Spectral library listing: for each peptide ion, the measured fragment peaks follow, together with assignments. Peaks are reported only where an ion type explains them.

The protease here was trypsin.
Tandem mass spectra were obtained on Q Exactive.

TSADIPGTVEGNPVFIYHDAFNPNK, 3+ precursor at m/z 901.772
110.070; 13 (immonium H)
120.080; 8 (immonium F)
129.102; 13 (y1-H2O)
136.075; 6 (immonium Y)
147.113; 4 (y1)
155.081; 10 (int(PG))
159.076; 12 (int(SA))
161.091; 21 (a2)
169.133; 5 (int(PV-CO))
171.076; 24 (b2-H2O)
173.128; 5 (int(TV-CO))
187.070; 9 (int(AD))
189.087; 46 (b2)
197.128; 7 (int(PV))
201.123; 15 (int(TV))
212.102; 14 (int(NP))
229.117; 5 (int(DI))
238.117; 12 (int(PGT-H2O))
242.113; 27 (b3-H2O)
253.092; 5 (int(HD))
256.128; 27 (int(PGT))
260.123; 7 (b3)
261.156; 15 (y2)
274.102; 25 (int(SAD))
311.170; 3 (int(NPV))
341.180; 4 (y3-NH3)
344.195; 7 (int(PVF))
355.197; 5 (int(PGTV))
357.139; 13 (b4-H2O)
358.207; 30 (y3)
375.150; 100 (b4)
460.237; 12 (a5)
472.252; 5 (y4)
484.238; 10 (int(PGTVE))
488.235; 6 (b5)
541.257; 4 (int(PGTVEG))
690.354; 10 (y6)
805.375; 7 (y7)
942.437; 14 (y8)
1105.495; 18 (y9)
1108.520; 4 (y20^2)
1218.573; 9 (y10)
1365.646; 13 (y11)
1561.780; 19 (y13)
2216.064; 11 (y20)
Probability: 99%

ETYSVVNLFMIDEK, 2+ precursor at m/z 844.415
102.055; 4 (a1)
120.080; 22 (immonium F)
129.102; 10 (y1-H2O)
130.086; 5 (y1-NH3)
136.075; 100 (immonium Y)
147.112; 13 (y1)
159.112; 9 (int(SV-CO))
187.107; 4 (int(SV))
200.139; 3 (int(NL-CO))
203.101; 12 (a2)
213.087; 24 (b2-H2O)
214.118; 12 (int(VN))
223.107; 11 (int(YS-CO))
228.133; 6 (int(NL))
231.096; 16 (b2)
233.091; 25 (int(YS-H2O))
251.101; 9 (int(YS))
258.144; 16 (y2-H2O)
276.154; 23 (y2)
279.114; 4 (int(FM))
313.186; 3 (int(VVN))
327.201; 11 (int(VNL))
375.201; 17 (int(NLF))
376.149; 11 (b3-H2O)
391.179; 21 (y3)
463.181; 21 (b4-H2O)
474.270; 3 (int(VNLF))
504.266; 20 (y4)
506.243; 6 (int(NLFM))
635.302; 16 (y5)
782.375; 25 (y6)
895.453; 5 (y7)
1009.495; 24 (y8)
1108.559; 23 (y9)
1294.676; 4 (y11)
Probability: 99%

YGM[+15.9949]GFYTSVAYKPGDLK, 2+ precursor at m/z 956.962
136.075; 13 (immonium Y)
147.113; 4 (y1)
205.065; 6 (int(GM[+15.9949]))
221.093; 6 (b2)
258.146; 4 (int(SVA))
260.197; 15 (y2)
262.087; 4 (int(GM[+15.9949]G))
270.109; 10 (int(PGD))
292.166; 3 (int(YK))
304.130; 6 (b3-CH4SO)
352.133; 5 (int(M[+15.9949]GF))
368.129; 7 (b3)
383.193; 10 (int(PGDL))
398.205; 2 (int(KPGD))
425.150; 4 (b4)
508.221; 13 (b5-CH4SO)
511.289; 12 (y5-H2O)
529.299; 100 (y5)
544.223; 13 (a5)
572.219; 7 (b5)
639.380; 3 (y6-H2O)
657.395; 27 (y6)
671.285; 10 (b6-CH4SO)
772.330; 3 (b7-CH4SO)
820.460; 18 (y7)
891.494; 34 (y8)
905.358; 2 (b8-H2O)
990.565; 13 (y9)
1059.586; 2 (y10-H2O)
1077.599; 35 (y10)
1178.645; 50 (y11)
1341.712; 49 (y12)
1488.767; 6 (y13)
1545.792; 13 (y14)
Probability: 99%

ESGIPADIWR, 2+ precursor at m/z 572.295
102.055; 5 (a1)
112.087; 1 (immonium R-NH3)
141.102; 5 (int(PA-CO))
158.093; 2 (y1-NH3)
159.092; 26 (immonium W)
169.097; 4 (int(PA))
175.119; 17 (y1)
189.087; 3 (a2)
199.072; 8 (b2-H2O)
217.082; 2 (b2)
256.093; 12 (b3-H2O)
274.103; 12 (b3)
284.124; 15 (int(PAD))
344.172; 5 (y2-NH3)
361.198; 5 (y2)
379.203; 4 (y6^2)
397.211; 5 (int(IPAD))
457.255; 1 (y3-NH3)
474.284; 22 (y3)
589.311; 5 (y4)
660.352; 10 (y5)
740.369; 3 (y6-NH3)
757.400; 100 (y6)
927.507; 5 (y8)
Probability: 99%

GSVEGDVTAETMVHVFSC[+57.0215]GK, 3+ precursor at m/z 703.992
102.055; 18 (immonium E)
104.053; 12 (immonium M)
110.072; 47 (immonium H)
120.081; 20 (immonium F)
129.103; 60 (y1-H2O)
133.043; 15 (immonium C(cam))
145.061; 16 (b2)
145.098; 11 (int(TA-CO))
147.113; 39 (y1)
173.055; 10 (int(GD))
173.091; 23 (int(TA))
173.129; 23 (int(VT-CO))
183.113; 11 (int(VT-H2O))
187.108; 26 (y2-NH3)
201.124; 100 (int(VT))
204.135; 19 (y2)
226.118; 77 (b3-H2O)
229.119; 47 (int(VE))
237.133; 12 (int(VH))
272.160; 43 (int(VTA))
284.088; 31 (int(EGD-H2O))
302.100; 13 (int(EGD))
355.161; 27 (b4-H2O)
364.163; 13 (y3)
451.197; 25 (y4)
467.229; 17 (y8^2)
598.265; 69 (y5)
697.331; 44 (y6)
834.393; 74 (y7)
1165.536; 25 (y10)
Probability: 99%